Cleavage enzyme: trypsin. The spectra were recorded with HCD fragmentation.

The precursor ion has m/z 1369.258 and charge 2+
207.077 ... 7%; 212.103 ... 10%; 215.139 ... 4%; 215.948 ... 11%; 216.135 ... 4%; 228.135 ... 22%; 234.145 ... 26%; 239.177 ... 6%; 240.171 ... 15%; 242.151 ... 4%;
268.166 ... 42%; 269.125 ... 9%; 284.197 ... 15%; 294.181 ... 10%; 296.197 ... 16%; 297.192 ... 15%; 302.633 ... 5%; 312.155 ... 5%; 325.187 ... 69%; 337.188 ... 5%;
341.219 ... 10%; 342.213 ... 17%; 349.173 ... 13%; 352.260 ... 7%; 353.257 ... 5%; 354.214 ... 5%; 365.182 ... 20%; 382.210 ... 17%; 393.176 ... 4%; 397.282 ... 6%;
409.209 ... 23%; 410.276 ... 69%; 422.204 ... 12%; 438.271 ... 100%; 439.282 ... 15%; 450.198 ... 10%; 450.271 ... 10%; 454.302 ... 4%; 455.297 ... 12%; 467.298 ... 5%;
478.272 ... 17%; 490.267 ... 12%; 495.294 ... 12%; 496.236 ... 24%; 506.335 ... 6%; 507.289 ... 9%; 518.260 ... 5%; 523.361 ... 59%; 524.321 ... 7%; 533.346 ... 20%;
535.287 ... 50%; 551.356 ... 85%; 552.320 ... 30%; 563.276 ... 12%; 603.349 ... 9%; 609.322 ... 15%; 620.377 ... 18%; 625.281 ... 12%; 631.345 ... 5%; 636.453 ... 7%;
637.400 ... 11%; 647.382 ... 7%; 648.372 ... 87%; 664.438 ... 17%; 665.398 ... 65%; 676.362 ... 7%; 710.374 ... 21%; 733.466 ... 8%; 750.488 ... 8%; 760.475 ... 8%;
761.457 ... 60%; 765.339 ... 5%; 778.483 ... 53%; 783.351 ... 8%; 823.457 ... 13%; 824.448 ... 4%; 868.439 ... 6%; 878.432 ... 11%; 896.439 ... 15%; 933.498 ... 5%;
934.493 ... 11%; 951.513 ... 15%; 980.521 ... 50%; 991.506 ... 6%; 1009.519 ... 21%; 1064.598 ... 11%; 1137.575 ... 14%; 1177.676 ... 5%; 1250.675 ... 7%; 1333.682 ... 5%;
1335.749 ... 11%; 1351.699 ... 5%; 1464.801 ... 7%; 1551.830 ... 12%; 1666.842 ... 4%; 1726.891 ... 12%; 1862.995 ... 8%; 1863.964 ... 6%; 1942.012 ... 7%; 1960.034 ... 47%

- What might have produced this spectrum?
  LNPGLGILPPVDSEGTLIQLTLFDSK
Probability correct: 0.98

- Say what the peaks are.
  212.103: int NP
215.139: int TL
216.135: y2-H2O
228.135: b2
234.145: y2
242.151: int IQ
268.166: int PGL
269.125: int NPG
284.197: int LGI
294.181: int PPV
297.192: a3
312.155: int PVD
325.187: b3
341.219: int GLGI
349.173: y3
354.214: a4
365.182: b4-NH3
382.210: b4
397.282: int LGIL
409.209: int PPVD
438.271: int PGLGI
467.298: a5
478.272: b5-NH3
495.294: b5
496.236: y4
524.321: a6
535.287: b6-NH3
551.356: int PGLGIL
552.320: b6
609.322: y5
625.281: int PPVDSE
637.400: a7
647.382: b7-H2O
648.372: b7-NH3
665.398: b7
710.374: y6
750.488: a8
760.475: b8-H2O
761.457: b8-NH3
778.483: b8
823.457: y7
933.498: y8-H2O
934.493: y8-NH3
951.513: y8
980.521: y18(2+)
1064.598: y9
1177.676: y10
1335.749: y12
1464.801: y13
1551.830: y14
1666.842: y15
1862.995: y17
1942.012: y18-H2O
1960.034: y18

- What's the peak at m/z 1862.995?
  m/z 1862.995: y17, the last 17 residues (PVDSEGTLIQLTLFDSK), charge 1+.